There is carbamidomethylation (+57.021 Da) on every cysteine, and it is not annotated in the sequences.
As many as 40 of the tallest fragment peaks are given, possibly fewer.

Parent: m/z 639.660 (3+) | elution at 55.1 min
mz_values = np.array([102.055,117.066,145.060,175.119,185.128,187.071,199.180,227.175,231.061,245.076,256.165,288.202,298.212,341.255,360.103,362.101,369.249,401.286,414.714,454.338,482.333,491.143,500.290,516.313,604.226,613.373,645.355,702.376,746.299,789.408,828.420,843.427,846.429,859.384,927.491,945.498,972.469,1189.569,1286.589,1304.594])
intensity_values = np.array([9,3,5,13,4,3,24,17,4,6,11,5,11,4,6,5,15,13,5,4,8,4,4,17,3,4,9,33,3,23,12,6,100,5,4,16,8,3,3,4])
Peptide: LLAALMDDEVGSGEDLLR
Certainty: 0.99
Other candidates: n/a
Mods: none | Formula: C81H137N21O30S | Calculated monoisotopic mass: 1915.9561 Da | Matched intensity: 97% | Cleavages seen: 16 of 17 | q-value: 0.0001 | From protein: Talin-2 (TLN2, Q9Y4G6) | Location: 596-613 | Taxon: Homo sapiens | Measured neutral mass: 1915.958 Da
Identified fragments: 846.43 y8; 702.38 y6; 199.18 a2; 789.41 y7; 227.18 b2; 516.31 y4; 945.50 y9; 369.25 b4; 175.12 y1; 401.29 y3; 828.42 y8-H2O; 256.17 LAA internal; 298.21 b3; 645.36 y5; 102.06 immonium E; 482.33 b5; 972.47 b9; 843.43 b8; 360.10 DDE internal; 245.08 DE internal; 414.71 y8-H2O++; 288.20 y2; 145.06 GS internal; 362.10 MDD internal; 491.14 MDDE internal; 454.34 a5; 1304.59 y12; 341.26 a4; 927.49 y9-H2O; 185.13 LA internal; 231.06 DD internal; 613.37 b6; 117.07 GS-CO internal; 1286.59 y12-H2O; 1189.57 y11; 187.07 GE internal

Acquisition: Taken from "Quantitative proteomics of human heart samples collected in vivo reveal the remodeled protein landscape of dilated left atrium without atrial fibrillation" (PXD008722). The sample was prepared from Homo sapiens. Tissue homogenized, TCA precipitated, reduced/alkylated, Lys-C/trypsin in-solution digest, C18 SepPak desalting, high-pH reversed-phase prefractionation into 12 fractions; nano-LC C18 1 h gradient, Q Exactive HF, positive ESI, data-dependent Top12 HCD. Conditions of this sample: material: right atrium biopsy; clinical group: mitral valve regurgitation; fraction: 12. Proteins were digested with trypsin. MS/MS fragmentation: HCD.